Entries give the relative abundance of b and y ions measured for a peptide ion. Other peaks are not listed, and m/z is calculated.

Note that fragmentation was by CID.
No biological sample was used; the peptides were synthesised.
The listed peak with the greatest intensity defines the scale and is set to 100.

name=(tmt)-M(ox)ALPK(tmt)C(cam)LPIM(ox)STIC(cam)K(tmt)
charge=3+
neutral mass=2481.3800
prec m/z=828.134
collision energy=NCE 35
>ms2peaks
536.306:66.65 (y2)
644.880:100.00 (b7^2)
750.438:100.00 (y4)
837.470:33.33 (y5)
961.538:100.00 (y12^2)
1194.642:66.65 (y8)
$$$$

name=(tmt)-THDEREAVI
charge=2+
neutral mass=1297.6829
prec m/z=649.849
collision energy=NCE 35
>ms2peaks
331.218:4.00 (b1)
356.677:1.00 (b4^2)
416.214:8.00 (y7^2)
434.727:4.00 (b5^2)
468.277:4.00 (b2)
484.743:5.00 (y8^2)
499.249:7.00 (b6^2)
534.767:18.01 (b7^2)
583.304:100.00 (b3)
584.301:68.02 (b8^2)
587.351:10.00 (y5)
712.346:7.00 (b4)
716.394:83.01 (y6)
831.421:3.00 (y7)
968.480:6.00 (y8)
1068.527:1.00 (b7)
$$$$

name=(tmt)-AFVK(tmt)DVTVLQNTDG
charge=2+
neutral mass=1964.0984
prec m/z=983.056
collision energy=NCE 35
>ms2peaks
301.207:4.00 (b1)
406.157:2.00 (y4)
448.276:4.00 (b2)
534.215:4.00 (y5)
547.344:3.00 (b3)
610.376:14.00 (b7^2)
647.299:6.00 (y6)
659.910:29.00 (b8^2)
709.888:3.00 (y11^2)
716.452:32.01 (b9^2)
746.368:3.00 (y7)
759.422:2.00 (y12^2)
780.482:50.98 (b10^2)
832.956:5.00 (y13^2)
837.503:42.99 (b11^2)
847.416:7.00 (y8)
888.027:35.01 (b12^2)
904.602:9.00 (b4)
945.540:100.00 (b13^2)
946.484:46.00 (y9)
1019.629:22.00 (b5)
1061.511:1.00 (y10)
1118.697:9.00 (b6)
1219.745:8.00 (b7)
1318.813:20.00 (b8)
1418.769:2.00 (y11)
1431.898:12.00 (b9)
1517.837:1.00 (y12)
1559.956:3.00 (b10)
1664.906:2.00 (y13)
$$$$

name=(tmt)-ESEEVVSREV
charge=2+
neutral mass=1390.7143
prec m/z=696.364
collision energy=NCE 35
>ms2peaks
344.703:3.39 (y6^2)
359.213:45.75 (b1)
446.245:10.17 (b2)
473.746:10.17 (y8^2)
490.262:13.56 (y4)
573.304:18.64 (b8^2)
575.287:55.91 (b3)
589.330:18.64 (y5)
637.825:15.26 (b9^2)
704.330:66.11 (b4)
803.398:100.00 (b5)
817.441:47.46 (y7)
902.467:64.40 (b6)
946.484:13.56 (y8)
989.499:1.70 (b7)
1033.516:72.90 (y9)
1145.600:3.39 (b8)
$$$$

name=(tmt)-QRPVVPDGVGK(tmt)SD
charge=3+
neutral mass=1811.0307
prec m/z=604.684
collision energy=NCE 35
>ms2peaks
257.669:2.00 (b2^2)
355.729:5.00 (b4^2)
358.229:2.00 (b1)
405.263:11.00 (b5^2)
453.790:7.00 (b6^2)
502.267:12.00 (y8^2)
511.303:100.00 (b7^2)
514.330:4.00 (b2)
539.814:14.00 (b8^2)
551.801:13.00 (y9^2)
578.335:12.00 (y3)
589.348:16.00 (b9^2)
617.859:3.00 (b10^2)
635.356:22.00 (y4)
649.861:2.00 (y11^2)
710.451:4.00 (b4)
727.912:5.00 (y12^2)
734.425:5.00 (y5)
791.446:68.99 (y6)
796.488:2.00 (b11^2)
809.519:14.00 (b5)
906.473:5.00 (y7)
1003.526:12.00 (y8)
1021.599:4.00 (b7)
1078.621:1.00 (b8)
1177.689:1.00 (b9)
1298.715:1.00 (y11)
$$$$

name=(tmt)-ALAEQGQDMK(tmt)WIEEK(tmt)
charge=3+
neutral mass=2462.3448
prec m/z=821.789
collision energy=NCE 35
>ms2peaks
301.207:9.00 (b1)
376.276:10.00 (y1)
414.291:9.00 (b2)
485.328:9.00 (b3)
505.318:13.00 (y2)
614.371:15.00 (b4)
634.361:17.00 (y3)
645.895:8.00 (y6^2)
711.415:100.00 (y7^2)
742.430:10.00 (b5)
747.445:16.00 (y4)
765.921:31.01 (b10^2)
768.928:13.00 (y8^2)
799.451:5.00 (b6)
832.958:1.00 (y9^2)
858.961:21.00 (b11^2)
861.468:11.00 (y10^2)
915.503:17.00 (b12^2)
925.498:9.00 (y11^2)
927.510:4.00 (b7)
933.524:18.99 (y5)
980.024:23.00 (b13^2)
990.019:10.00 (y12^2)
1025.538:24.00 (y13^2)
1042.537:37.99 (b8)
1044.545:21.00 (b14^2)
1082.080:22.00 (y14^2)
1173.577:4.00 (b9)
1290.782:1.00 (y6)
1421.823:2.00 (y7)
$$$$

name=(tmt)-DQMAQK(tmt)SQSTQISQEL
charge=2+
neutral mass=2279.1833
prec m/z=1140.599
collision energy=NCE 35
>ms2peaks
473.256:2.78 (b2)
604.296:2.78 (b3)
675.333:2.78 (b4)
688.374:8.33 (b8^2)
731.890:2.78 (b9^2)
782.414:5.55 (b10^2)
803.392:5.55 (b5)
846.443:47.22 (b11^2)
902.985:44.43 (b12^2)
904.475:2.78 (y14^2)
946.501:16.66 (b13^2)
1010.530:25.00 (b14^2)
1075.052:100.00 (b15^2)
1160.650:2.78 (b6)
1375.740:5.55 (b8)
1477.806:2.78 (y11)
1563.820:2.78 (b10)
1936.001:2.78 (y15)
$$$$

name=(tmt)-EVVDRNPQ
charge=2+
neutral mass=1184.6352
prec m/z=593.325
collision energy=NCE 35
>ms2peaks
244.129:25.00 (y2)
315.154:2.00 (y5^2)
358.172:5.00 (y3)
359.213:30.00 (b1)
414.222:2.00 (y7^2)
414.742:56.01 (b5^2)
458.281:52.00 (b2)
471.764:100.00 (b6^2)
514.273:81.01 (y4)
520.290:35.01 (b7^2)
557.350:29.00 (b3)
629.300:8.00 (y5)
672.377:77.00 (b4)
728.369:20.00 (y6)
827.437:29.00 (y7)
828.478:17.00 (b5)
942.521:8.00 (b6)
$$$$

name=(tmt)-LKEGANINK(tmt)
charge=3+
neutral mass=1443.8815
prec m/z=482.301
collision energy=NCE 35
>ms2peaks
236.178:1.00 (b2^2)
245.663:1.00 (y2^2)
300.700:2.00 (b3^2)
302.205:5.00 (y3^2)
329.210:1.00 (b4^2)
343.254:2.00 (b1)
359.226:10.00 (y4^2)
364.729:6.00 (b5^2)
376.276:30.00 (y1)
394.745:2.00 (y5^2)
421.750:36.01 (b6^2)
423.256:6.00 (y6^2)
471.349:28.00 (b2)
487.777:3.00 (y7^2)
490.319:100.00 (y2)
535.314:7.00 (b8^2)
551.825:1.00 (y8^2)
600.392:8.00 (b3)
603.403:18.01 (y3)
657.413:5.00 (b4)
717.446:7.00 (y4)
728.450:12.00 (b5)
842.493:4.00 (b6)
$$$$

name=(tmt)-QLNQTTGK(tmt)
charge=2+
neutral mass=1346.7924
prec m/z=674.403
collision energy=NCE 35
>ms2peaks
358.229:90.23 (b1)
376.276:100.00 (y1)
382.229:9.75 (y5^2)
433.297:34.16 (y2)
471.313:46.34 (b2)
534.345:53.66 (y3)
585.356:65.87 (b3)
635.393:70.75 (y4)
713.414:39.01 (b4)
763.451:31.71 (y5)
814.462:31.71 (b5)
877.494:80.47 (y6)
915.510:17.08 (b6)
972.531:39.01 (b7)
990.578:100.00 (y7)
$$$$

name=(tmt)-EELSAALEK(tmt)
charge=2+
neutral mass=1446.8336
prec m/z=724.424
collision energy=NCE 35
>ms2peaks
345.223:5.00 (y4^2)
359.213:21.00 (b1)
376.276:100.00 (y1)
488.255:45.00 (b2)
505.318:60.99 (y2)
545.321:1.00 (y8^2)
601.339:33.01 (b3)
618.402:62.01 (y3)
688.371:29.00 (b4)
689.440:75.98 (y4)
759.409:54.98 (b5)
760.477:30.00 (y5)
830.446:70.02 (b6)
847.509:43.99 (y6)
943.530:68.99 (b7)
960.593:37.01 (y7)
1072.572:93.02 (b8)
1089.635:35.01 (y8)
$$$$

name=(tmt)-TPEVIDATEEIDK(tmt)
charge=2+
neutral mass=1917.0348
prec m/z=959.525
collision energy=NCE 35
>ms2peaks
331.218:32.69 (b1)
376.276:65.38 (y1)
491.303:15.38 (y2)
557.313:28.86 (b3)
604.387:23.07 (y3)
656.382:25.00 (b4)
733.429:23.07 (y4)
769.466:21.15 (b5)
794.419:17.31 (y12^2)
862.472:11.54 (y5)
884.493:98.10 (b6)
963.520:5.77 (y6)
1034.557:86.52 (y7)
1056.578:5.77 (b8)
1149.584:38.45 (y8)
1185.620:11.54 (b9)
1262.668:28.86 (y9)
1314.663:15.38 (b10)
1361.736:19.23 (y10)
1427.747:9.61 (b11)
1490.779:1.92 (y11)
1542.774:65.38 (b12)
1587.832:100.00 (y12)
$$$$

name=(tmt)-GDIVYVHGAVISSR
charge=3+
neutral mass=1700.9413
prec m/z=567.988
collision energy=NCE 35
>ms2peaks
175.119:8.00 (y1)
231.637:2.00 (y4^2)
262.151:3.00 (y2)
287.192:2.00 (b1)
345.201:1.00 (y7^2)
349.183:4.00 (y3)
402.219:8.00 (b2)
413.730:58.01 (y8^2)
462.267:16.00 (y4)
463.264:10.00 (y9^2)
507.285:42.99 (b7^2)
515.303:30.00 (b3)
535.795:64.01 (b8^2)
544.796:10.00 (y10^2)
561.336:20.00 (y5)
571.314:5.00 (b9^2)
594.330:1.00 (y11^2)
614.371:37.01 (b4)
620.848:13.00 (b10^2)
632.373:24.00 (y6)
650.872:9.00 (y12^2)
677.390:5.00 (b11^2)
689.394:100.00 (y7)
708.386:5.00 (y13^2)
720.906:3.00 (b12^2)
764.422:20.00 (b13^2)
777.434:39.99 (b5)
826.453:34.01 (y8)
876.503:60.01 (b6)
925.521:4.00 (y9)
1088.585:1.00 (y10)
1187.653:1.00 (y11)
$$$$